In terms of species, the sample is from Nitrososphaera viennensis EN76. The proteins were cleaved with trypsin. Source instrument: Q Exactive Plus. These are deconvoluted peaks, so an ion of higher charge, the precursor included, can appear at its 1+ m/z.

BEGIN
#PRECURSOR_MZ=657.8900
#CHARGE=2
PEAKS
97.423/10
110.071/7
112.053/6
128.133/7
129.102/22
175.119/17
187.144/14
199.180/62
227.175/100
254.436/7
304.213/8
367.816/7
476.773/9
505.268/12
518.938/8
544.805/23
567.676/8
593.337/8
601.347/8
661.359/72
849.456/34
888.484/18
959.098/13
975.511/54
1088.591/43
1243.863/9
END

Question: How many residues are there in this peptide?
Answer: It contains 12 residues.

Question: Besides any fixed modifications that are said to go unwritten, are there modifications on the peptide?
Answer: Nope.

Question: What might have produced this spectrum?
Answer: ILLSNIGVSKDR (confident, 99%)

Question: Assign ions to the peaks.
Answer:
227.18	b2
661.36	y6
199.18	a2
975.51	y9
1088.59	y10
544.81	y10++
888.48	y8
175.12	y1
505.27	y4
601.35	y11++

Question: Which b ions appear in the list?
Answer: b2.

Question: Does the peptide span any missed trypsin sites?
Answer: Missed cleavages: 1; C-terminal to K10.